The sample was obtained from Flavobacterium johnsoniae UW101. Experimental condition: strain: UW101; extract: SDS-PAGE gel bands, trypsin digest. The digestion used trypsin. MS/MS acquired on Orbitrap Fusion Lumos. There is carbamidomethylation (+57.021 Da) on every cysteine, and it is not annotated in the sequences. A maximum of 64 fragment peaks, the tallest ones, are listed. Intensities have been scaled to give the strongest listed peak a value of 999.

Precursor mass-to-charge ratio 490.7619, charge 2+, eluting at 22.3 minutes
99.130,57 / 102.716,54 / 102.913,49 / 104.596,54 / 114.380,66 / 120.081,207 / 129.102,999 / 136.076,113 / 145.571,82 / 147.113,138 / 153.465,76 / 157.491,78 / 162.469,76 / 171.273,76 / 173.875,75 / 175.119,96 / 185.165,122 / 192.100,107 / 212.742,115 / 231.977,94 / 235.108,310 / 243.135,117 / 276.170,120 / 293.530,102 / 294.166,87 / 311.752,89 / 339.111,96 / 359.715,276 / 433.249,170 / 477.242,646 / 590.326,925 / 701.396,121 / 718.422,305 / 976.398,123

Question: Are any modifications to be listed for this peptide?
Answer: No modification to report.

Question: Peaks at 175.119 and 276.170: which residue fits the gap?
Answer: Measured gap 101.051 versus residue mass 101.048: a match to threonine (T).

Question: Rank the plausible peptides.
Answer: DFKLNSTR, confident

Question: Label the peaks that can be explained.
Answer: 590.326 y5; 477.242 y4; 235.108 a2; 718.422 y6; 359.715 y6++; 120.081 imm F; 433.249 y7++; 701.396 y6-NH3; 276.170 y2; 175.119 y1